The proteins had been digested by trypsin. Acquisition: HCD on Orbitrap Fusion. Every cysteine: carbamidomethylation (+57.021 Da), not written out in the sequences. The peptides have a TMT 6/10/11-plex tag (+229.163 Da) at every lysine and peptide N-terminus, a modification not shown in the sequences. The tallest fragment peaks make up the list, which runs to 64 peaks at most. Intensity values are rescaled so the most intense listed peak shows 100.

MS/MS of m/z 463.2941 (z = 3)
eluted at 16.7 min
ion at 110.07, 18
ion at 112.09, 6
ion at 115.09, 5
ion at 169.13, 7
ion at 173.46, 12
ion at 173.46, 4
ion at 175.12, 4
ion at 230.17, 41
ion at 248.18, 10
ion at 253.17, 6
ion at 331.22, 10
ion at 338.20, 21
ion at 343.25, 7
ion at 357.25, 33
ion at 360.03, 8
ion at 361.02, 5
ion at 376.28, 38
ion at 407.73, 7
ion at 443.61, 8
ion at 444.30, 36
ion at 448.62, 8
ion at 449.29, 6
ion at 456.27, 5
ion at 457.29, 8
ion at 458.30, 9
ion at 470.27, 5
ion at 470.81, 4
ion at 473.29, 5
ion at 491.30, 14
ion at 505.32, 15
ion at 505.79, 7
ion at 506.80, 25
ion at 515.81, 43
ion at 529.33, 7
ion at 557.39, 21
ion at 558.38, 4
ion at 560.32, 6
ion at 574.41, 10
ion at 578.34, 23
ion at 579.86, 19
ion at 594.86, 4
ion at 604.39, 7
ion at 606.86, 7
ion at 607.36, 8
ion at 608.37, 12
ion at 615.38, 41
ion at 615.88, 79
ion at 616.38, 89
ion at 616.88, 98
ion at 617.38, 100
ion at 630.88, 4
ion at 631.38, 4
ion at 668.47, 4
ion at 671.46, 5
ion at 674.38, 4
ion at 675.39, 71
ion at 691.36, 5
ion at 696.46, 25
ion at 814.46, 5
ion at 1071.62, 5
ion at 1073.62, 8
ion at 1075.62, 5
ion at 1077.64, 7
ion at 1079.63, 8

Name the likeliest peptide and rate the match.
{"TLLRPSDK": "very high, 99%"}

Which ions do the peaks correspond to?
y4 = 675.39, whole tag = 230.17, y1 = 376.28, b2 = 444.30, b4²⁺ = 357.25, b4-NH3 = 696.46, b7²⁺ = 506.80, y3 = 578.34, y4²⁺ = 338.20, b3 = 557.39, y2 = 491.30, b1 = 331.22, p-H2O³⁺ = 457.29, y7²⁺ = 529.33, y5-NH3²⁺ = 407.73, R-NH3 immonium = 112.09, b6²⁺ = 449.29, y3-H2O = 560.32, y2-H2O = 473.29, y5-NH3 = 814.46

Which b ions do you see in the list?
b1, b2, b3, b4, b6 and b7.

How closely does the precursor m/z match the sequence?
The theoretical m/z is 463.2940, which gives an error of +0.3 ppm.